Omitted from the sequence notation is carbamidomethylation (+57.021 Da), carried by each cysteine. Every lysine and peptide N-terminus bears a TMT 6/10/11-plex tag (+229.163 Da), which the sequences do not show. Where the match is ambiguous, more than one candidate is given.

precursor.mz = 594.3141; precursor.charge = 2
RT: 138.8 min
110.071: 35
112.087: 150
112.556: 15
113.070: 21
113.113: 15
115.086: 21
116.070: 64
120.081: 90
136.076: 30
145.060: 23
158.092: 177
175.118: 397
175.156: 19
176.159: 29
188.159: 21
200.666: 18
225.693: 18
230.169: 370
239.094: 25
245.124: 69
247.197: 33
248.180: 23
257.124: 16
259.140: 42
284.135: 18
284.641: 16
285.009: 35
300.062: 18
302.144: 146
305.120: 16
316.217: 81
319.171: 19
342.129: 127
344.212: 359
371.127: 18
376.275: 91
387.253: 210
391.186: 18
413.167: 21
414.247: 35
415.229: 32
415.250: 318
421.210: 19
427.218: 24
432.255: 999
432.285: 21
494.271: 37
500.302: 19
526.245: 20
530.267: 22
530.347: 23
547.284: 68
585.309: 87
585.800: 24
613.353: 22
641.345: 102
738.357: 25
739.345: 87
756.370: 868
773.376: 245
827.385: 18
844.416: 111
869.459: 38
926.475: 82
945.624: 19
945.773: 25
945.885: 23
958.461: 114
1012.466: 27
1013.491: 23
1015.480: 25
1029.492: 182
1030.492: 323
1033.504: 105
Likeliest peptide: NAPEDIGSR [99%]
Mods: only the fixed ones; Elemental formula: C46[13C]4H83N14[15N]O18; Theoretical neutral mass: 1186.6145 Da; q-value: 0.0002; Taxon: Chlamydomonas reinhardtii; Residues whose order the peaks leave open: P3-E4
Assignments:
imm R-NH3: 112.087
internal-GS: 145.060
y1-NH3: 158.092
y1: 175.118
tag ion: 230.169
y2-NH3: 245.124
y3-NH3: 302.144
a1: 316.217
y3: 319.171
internal-PED: 342.129
b1: 344.212
a2: 387.253
internal-APED: 413.167
y4-H2O: 414.247
y4-NH3: 415.229
b2: 415.250
y4: 432.255
y5: 547.284
p-H2O++: 585.309
p-NH3++: 585.800
a4: 613.353
b4: 641.345
b5-H2O: 738.357
b5-NH3: 739.345
b5: 756.370
y7: 773.376
y8-NH3: 827.385
y8: 844.416
b6: 869.459
b7: 926.475

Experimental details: Source organism: Chlamydomonas reinhardtii. Sample details: method: TMT 6-plex, Q Exactive Plus. Proteolytic enzyme: trypsin. Precursors were fragmented using HCD.